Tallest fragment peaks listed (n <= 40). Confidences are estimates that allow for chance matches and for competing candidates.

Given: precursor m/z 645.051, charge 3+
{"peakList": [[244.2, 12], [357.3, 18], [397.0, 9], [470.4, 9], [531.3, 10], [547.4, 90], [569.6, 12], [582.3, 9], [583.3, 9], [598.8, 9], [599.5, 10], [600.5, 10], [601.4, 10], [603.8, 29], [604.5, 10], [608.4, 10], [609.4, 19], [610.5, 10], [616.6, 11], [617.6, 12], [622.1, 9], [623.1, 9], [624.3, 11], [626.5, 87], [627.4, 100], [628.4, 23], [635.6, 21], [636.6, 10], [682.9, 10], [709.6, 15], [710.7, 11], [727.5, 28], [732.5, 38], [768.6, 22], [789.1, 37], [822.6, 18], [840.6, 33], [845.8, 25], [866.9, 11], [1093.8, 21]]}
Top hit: VTIAQ[Deamidated]GGVLPN[Deamidated]IQAVLLPK
Conf.: strong, 85%
Mods: deamidation on Q5 and deamidation on N11
Formula: C89H153N21O26
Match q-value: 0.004
Fragment matches: 244.2: y2, 357.3: y3, 470.4: y4, 569.6: y5, 768.6: y7, 1093.8: y10, 547.4: y10^2, 603.8: y11^2, 727.5: b8, 840.6: b9, 682.9: b14^2, 732.5: b15^2, 789.1: b16^2, 845.8: b17^2, 709.6: b8-H2O, 822.6: b9-H2O, 600.5: a7

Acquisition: Sample organism: Homo sapiens. Sample details: strain: HEK293T; material: cells; treatment: bait: MALAT1-targeting guide RNA; method: CARPID proximity labelling, LC-MS/MS. The peptides come from proteins digested with trypsin. Fragment tolerance: 0.5 m/z.